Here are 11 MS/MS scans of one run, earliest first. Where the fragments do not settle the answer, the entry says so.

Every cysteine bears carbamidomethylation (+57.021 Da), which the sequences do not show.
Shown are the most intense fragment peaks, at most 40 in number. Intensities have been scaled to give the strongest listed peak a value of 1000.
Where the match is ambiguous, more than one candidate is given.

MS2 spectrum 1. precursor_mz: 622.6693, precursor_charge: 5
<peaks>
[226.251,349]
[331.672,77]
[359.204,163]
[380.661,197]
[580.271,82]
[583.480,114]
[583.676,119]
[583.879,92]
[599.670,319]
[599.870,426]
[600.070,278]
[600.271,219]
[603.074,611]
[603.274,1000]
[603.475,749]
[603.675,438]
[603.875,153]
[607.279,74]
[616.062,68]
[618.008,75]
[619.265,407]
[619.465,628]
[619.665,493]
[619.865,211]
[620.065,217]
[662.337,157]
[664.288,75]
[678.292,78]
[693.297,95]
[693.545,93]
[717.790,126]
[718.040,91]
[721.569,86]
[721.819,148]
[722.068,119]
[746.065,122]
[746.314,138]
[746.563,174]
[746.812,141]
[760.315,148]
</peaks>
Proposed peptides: {"KLTTVHS(+79.97)DNNNRN(+0.98)EFSHHHPHS(+79.97)PSR": 0.10, "KLTTVHS(+79.97)DNNN(+0.98)RNEFSHHHPHS(+79.97)PSR": 0.05, "KLTTVHS(+79.97)DN(+0.98)NNRNEFSHHHPHS(+79.97)PSR": 0.05, "KLTTVHS(+79.97)DNN(+0.98)NRNEFSHHHPHS(+79.97)PSR": 0.05, "anything else": 0.75}
Neutral mass: 3108.310 Da
Peaks accounted for (top candidate):
y6-98^2+: 331.672
y3: 359.204
y6^2+: 380.661
p-98^5+: 603.074
p-98^5+ iso1: 603.274
p-98^5+ iso2: 603.475
p-98^5+ iso3: 603.675
p-17^5+: 619.265
p-17^5+ iso1: 619.465
p-17^5+ iso2: 619.665
p-17^5+ iso3: 619.865
y6-98: 662.337
b12-18^2+: 721.819
y6: 760.315

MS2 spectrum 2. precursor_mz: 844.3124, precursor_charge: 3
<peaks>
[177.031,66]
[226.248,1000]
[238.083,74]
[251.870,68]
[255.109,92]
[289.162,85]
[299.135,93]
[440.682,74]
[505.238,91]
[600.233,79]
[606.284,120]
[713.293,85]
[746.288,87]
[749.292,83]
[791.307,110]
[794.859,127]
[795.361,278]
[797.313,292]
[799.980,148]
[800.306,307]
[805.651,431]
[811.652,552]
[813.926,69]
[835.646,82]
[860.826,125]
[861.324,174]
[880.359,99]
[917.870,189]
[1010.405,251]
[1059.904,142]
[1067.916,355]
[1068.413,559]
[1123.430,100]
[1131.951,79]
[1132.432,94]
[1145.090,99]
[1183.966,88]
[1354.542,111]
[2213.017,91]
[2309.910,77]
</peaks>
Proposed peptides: {"S(+79.97)TQN(+0.98)GEINDHDETENCTSENR": 0.90}
Modifications: phosphorylation on S1 and deamidation on N4 | Calculated mass: 2529.9187 Da | Matched intensity: 42% | Backbone bonds with an ion: 9 of 20 | Neutral mass: 2529.915 Da
Peaks accounted for:
y2: 289.162
b3-98: 299.135
y7^2+: 440.682
y4: 505.238
b6-98: 600.233
y5: 606.284
y12^2+: 746.288
y6-17: 749.292
p-98^3+: 811.652
y14^2+: 860.826
y14^2+ iso1: 861.324
y7: 880.359
y17^2+: 1010.405
y18^2+: 1067.916
y18^2+ iso1: 1068.413
y19-17^2+: 1123.430
y19^2+: 1131.951

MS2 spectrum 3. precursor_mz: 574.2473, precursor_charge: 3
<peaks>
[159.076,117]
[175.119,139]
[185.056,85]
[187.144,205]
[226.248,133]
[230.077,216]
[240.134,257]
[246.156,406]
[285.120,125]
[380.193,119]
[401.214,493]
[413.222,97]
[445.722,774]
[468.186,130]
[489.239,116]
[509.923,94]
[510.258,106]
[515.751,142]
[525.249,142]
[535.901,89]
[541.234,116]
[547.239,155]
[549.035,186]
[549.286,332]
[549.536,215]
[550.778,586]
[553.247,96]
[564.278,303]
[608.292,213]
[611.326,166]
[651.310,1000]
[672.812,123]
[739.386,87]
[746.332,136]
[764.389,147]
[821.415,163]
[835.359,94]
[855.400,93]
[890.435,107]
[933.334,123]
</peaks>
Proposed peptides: {"N(+0.98)NM(+15.99)EDPTYQHIDAR": 0.55, "NN(+0.98)M(+15.99)EDPTYQHIDAR": 0.45}
Same sequence; the site is what is uncertain.
Neutral mass: 1719.720 Da
Peaks accounted for (top candidate):
y1: 175.119
b2: 230.077
y2: 246.156
y13^3+: 535.901
y9^2+: 550.778
y10^2+: 608.292
y5: 611.326
y11^2+: 672.812
y6: 739.386
y12^2+: 746.332

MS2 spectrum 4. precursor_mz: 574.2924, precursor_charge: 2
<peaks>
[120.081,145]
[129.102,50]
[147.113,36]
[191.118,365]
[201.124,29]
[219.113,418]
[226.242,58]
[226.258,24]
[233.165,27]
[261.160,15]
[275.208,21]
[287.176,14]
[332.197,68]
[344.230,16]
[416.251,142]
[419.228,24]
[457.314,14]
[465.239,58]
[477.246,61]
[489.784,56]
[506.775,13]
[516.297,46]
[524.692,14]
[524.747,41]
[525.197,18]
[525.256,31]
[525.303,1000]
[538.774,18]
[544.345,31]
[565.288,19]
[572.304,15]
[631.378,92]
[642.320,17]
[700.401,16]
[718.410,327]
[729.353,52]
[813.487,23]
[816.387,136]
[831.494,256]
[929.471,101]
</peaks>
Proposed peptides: {"AFLSSSLS(+79.97)KK": 0.90, "AFLSSS(+79.97)LSKK": 0.10}
Same sequence; the site is what is uncertain.
Modifications: phosphorylation on S8 | Calculated mass: 1146.5686 Da | Matched intensity: 90% | Backbone bonds with an ion: 7 of 9 | Neutral mass: 1146.570 Da | Termini: one end was not made by the enzyme
Peaks accounted for (top candidate):
imm F: 120.081
y1-18: 129.102
y1: 147.113
a2: 191.118
LS internal: 201.124
b2: 219.113
FL-28 internal: 233.165
FL internal: 261.160
y2: 275.208
b3: 332.197
y3-98: 344.230
y8-98^2+: 416.251
b4: 419.228
y4-98: 457.314
y8^2+: 465.239
y9-98^2+: 489.784
p-98^2+: 525.303
y9^2+: 538.774
y5-98: 544.345
p-18^2+: 565.288
y6-98: 631.378
y5: 642.320
y7-98: 718.410
y6: 729.353
y7: 816.387
y8-98: 831.494
y8: 929.471

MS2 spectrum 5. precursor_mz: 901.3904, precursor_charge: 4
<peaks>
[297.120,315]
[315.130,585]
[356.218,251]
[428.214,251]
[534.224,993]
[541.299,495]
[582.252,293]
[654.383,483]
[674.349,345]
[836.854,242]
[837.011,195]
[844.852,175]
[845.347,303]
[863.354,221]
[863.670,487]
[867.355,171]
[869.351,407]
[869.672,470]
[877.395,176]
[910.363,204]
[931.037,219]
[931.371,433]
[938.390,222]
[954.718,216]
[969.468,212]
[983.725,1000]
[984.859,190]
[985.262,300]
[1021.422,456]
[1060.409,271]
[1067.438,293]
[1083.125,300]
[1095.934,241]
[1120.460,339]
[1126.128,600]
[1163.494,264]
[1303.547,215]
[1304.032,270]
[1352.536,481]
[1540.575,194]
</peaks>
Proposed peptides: {"LIEGQISASPASEEAGQN(+0.98)GHHAS(+79.97)SPQAEEM(+15.99)GETR": 0.85, "anything else": 0.15}
Modifications: deamidation on N18, phosphorylation on S23 and oxidation on M30 | Calculated mass: 3601.5264 Da | Matched intensity: 63% | Backbone bonds with an ion: 14 of 33 | Neutral mass: 3601.532 Da
Peaks accounted for:
EGQ-18 internal: 297.120
EGQ internal: 315.130
b3: 356.218
IEGQ internal: 428.214
b5: 541.299
y10^2+: 582.252
b6: 654.383
y32^4+: 844.852
y7: 867.355
y24^3+: 869.672
y16^2+: 910.363
y26^3+: 931.037
y26^3+ iso1: 931.371
y8: 938.390
y27^3+: 954.718
y28^3+: 983.725
y29^3+: 1021.422
y19^2+: 1060.409
y31^3+: 1083.125
y20^2+: 1095.934
y32^3+: 1126.128
y10: 1163.494
y25-98^2+: 1303.547
y25^2+: 1352.536

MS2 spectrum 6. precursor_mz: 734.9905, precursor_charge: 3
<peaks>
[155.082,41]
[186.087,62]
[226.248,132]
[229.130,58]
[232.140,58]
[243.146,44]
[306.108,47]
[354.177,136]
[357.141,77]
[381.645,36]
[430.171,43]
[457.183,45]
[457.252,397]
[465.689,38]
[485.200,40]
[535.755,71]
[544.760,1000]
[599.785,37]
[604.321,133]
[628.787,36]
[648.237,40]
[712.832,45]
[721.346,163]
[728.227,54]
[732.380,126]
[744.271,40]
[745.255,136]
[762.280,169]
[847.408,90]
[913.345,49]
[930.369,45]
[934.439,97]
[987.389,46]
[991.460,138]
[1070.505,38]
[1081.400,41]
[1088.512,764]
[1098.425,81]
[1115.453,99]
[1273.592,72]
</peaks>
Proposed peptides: {"DW(+3.99)NNNNPAGQPGSDQFPQGR": 0.90}
Modifications: oxidation to kynurenine on W2 | Calculated mass: 2201.9475 Da | Matched intensity: 91% | Backbone bonds with an ion: 13 of 19 | Neutral mass: 2201.950 Da
Peaks accounted for:
PG internal: 155.082
GQ internal: 186.087
y4^2+: 229.130
y2: 232.140
b2: 306.108
PAGQ internal: 354.177
PGSD internal: 357.141
y4: 457.252
PGSDQ internal: 485.200
y10-18^2+: 535.755
y10^2+: 544.760
y11-18^2+: 599.785
y5: 604.321
y12-17^2+: 628.787
b5: 648.237
y14-17^2+: 712.832
y14^2+: 721.346
y6: 732.380
b6-18: 744.271
b6-17: 745.255
b6: 762.280
y7: 847.408
b8-17: 913.345
b8: 930.369
y8: 934.439
b9: 987.389
y9: 991.460
y10-18: 1070.505
y10: 1088.512
b10-17: 1098.425
b10: 1115.453
y12: 1273.592

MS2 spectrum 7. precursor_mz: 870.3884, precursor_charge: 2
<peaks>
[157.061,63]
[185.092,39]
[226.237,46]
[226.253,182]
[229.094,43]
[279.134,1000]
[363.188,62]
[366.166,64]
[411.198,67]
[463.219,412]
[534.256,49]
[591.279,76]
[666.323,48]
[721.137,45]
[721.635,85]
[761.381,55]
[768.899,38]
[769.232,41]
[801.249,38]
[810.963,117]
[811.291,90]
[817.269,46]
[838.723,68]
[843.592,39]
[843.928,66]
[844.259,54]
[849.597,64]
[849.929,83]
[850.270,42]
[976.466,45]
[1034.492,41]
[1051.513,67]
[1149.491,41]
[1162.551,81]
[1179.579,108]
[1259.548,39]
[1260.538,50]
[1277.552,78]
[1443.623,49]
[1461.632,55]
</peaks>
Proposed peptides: {"NNLS(+79.97)PSASQGIGAPSPY": 0.90, "NNLSPS(+79.97)ASQGIGAPSPY": 0.05}
Same sequence; the site is what is uncertain.
Modifications: phosphorylation on S4 | Calculated mass: 1738.7563 Da | Matched intensity: 63% | Backbone bonds with an ion: 8 of 16 | Neutral mass: 1738.762 Da | Termini: one end was not made by the enzyme
Peaks accounted for (top candidate):
PS internal: 185.092
b2: 229.094
y2: 279.134
y3: 366.166
b4-98: 411.198
y4: 463.219
y5: 534.256
y6: 591.279
b7-98: 666.323
y8: 761.381
y10: 976.466
b11-98: 1051.513
b11: 1149.491
b13-98: 1179.579
b13-18: 1259.548
b13-17: 1260.538
b13: 1277.552
b15-18: 1443.623
b15: 1461.632

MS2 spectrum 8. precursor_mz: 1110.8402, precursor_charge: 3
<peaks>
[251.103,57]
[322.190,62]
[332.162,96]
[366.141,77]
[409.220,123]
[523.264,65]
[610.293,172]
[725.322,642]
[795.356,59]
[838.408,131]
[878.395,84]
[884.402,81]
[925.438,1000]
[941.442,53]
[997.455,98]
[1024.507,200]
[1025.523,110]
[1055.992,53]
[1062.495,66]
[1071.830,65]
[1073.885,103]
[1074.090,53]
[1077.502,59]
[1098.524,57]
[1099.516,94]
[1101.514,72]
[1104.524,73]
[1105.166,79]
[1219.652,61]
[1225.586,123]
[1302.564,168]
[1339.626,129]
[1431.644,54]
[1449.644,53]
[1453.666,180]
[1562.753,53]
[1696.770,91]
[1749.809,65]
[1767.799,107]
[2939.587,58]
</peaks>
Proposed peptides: {"YSVSSSTTTTTADFIADQNNNSVSIDSNSFR selected as M+1": 0.99}
Modifications: none | Calculated mass: 3328.4968 Da | Matched intensity: 73% | Backbone bonds with an ion: 16 of 30 | Neutral mass: 3329.499 Da (M+1 peak)
Peaks accounted for:
b2: 251.103
y2: 322.190
b3-18: 332.162
y3: 409.220
y4: 523.264
y5: 610.293
y6: 725.322
b8-18: 795.356
y7: 838.408
y16^2+: 884.402
y8: 925.438
b10-18: 997.455
y9: 1024.507
y11: 1225.586
b13: 1302.564
y12: 1339.626
b14-18: 1431.644
b14: 1449.644
y13: 1453.666
y15: 1696.770
y16: 1767.799

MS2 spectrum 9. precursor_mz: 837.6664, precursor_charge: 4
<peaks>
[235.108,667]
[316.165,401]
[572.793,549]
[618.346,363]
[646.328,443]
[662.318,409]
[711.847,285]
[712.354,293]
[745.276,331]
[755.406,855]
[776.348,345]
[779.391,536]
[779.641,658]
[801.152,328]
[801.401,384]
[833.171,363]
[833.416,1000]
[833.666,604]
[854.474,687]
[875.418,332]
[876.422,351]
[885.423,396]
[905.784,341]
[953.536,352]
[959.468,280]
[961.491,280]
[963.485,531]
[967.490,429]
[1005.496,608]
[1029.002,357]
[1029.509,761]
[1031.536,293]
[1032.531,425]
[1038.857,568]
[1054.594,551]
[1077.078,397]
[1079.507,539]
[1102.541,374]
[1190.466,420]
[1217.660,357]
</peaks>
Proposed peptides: {"FSVN(+0.98)GKPIYHFMGTSTFSQYTVVHDVSVAK": 0.80, "anything else": 0.20}
Neutral mass: 3346.636 Da
Peaks accounted for:
b2: 235.108
b3-18: 316.165
b10^2+: 572.793
y6: 618.346
b11^2+: 646.328
b12^2+: 711.847
b12^2+ iso1: 712.354
y7: 755.406
p-18^4+: 833.171
p-17^4+: 833.416
p-17^4+ iso1: 833.666
y8: 854.474
y9: 953.536
y18^2+: 963.485
y27^3+: 1005.496
y19^2+: 1029.002
y19^2+ iso1: 1029.509
y10: 1054.594
y20^2+: 1102.541
y11: 1217.660

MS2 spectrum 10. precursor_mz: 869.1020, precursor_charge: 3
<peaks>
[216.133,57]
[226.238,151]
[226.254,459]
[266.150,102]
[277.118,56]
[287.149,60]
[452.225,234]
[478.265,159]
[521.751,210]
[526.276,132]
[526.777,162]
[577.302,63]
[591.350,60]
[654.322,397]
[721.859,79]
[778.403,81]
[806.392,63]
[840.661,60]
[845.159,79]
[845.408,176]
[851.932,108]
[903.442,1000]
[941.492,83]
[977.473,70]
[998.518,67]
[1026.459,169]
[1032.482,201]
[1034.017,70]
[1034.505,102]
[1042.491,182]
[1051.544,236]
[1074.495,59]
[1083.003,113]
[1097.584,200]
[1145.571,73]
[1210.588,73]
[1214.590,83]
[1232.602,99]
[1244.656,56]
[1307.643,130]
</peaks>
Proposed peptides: {"SKPETGEVIGVFESLQ(+0.98)PSDTDLGAK": 0.90}
Modifications: deamidation on Q16 | Calculated mass: 2604.2807 Da | Matched intensity: 42% | Backbone bonds with an ion: 10 of 24 | Neutral mass: 2604.284 Da
Peaks accounted for:
b2: 216.133
FE internal: 277.118
y9^2+: 452.225
b14-18^2+: 721.859
b15-18^2+: 778.403
y8: 806.392
b16^2+: 851.932
y9: 903.442
b9: 941.492
b10: 998.518
y10: 1032.482
b11: 1097.584
y11: 1145.571
y12-18: 1214.590
y12: 1232.602
b12: 1244.656

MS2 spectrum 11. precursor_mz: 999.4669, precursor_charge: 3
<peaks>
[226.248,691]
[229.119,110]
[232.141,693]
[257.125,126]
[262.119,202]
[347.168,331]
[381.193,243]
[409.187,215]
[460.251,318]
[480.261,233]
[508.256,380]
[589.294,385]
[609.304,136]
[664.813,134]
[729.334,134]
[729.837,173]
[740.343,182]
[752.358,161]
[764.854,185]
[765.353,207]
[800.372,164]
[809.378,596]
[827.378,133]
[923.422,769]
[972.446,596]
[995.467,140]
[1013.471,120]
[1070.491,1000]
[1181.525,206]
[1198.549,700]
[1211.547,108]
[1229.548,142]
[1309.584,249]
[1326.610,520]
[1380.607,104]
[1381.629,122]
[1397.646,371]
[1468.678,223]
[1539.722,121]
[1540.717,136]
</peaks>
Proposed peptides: {"GFGFVTMSSVSEVEAAAQQFNGYELDGR": 0.99}
Modifications: none | Calculated mass: 2995.3658 Da | Matched intensity: 80% | Backbone bonds with an ion: 21 of 27 | Neutral mass: 2995.379 Da
Peaks accounted for:
EV internal: 229.119
y2: 232.141
QQ internal: 257.125
b3: 262.119
y3: 347.168
a4: 381.193
b4: 409.187
y4: 460.251
a5: 480.261
b5: 508.256
y5: 589.294
b6: 609.304
b7: 740.343
y6: 752.358
y7: 809.378
b8: 827.378
y8: 923.422
b10-18: 995.467
b10: 1013.471
y9: 1070.491
y10-17: 1181.525
y10: 1198.549
b12-18: 1211.547
b12: 1229.548
y11-17: 1309.584
y11: 1326.610
y12-17: 1380.607
y12: 1397.646
y13: 1468.678
y14: 1539.722
y14 iso1: 1540.717

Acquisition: The origin of the sample is Arabidopsis thaliana. The sample: strain: Col-0; genotype: wild type; material: shoot; treatment: abscisic acid (ABA); dose: 50 µM; time: 90 min; extract: phosphopeptide enrichment (HAMMOC). Peptides were generated by digestion with trypsin. Recorded with HCD fragmentation (instrument: Q Exactive).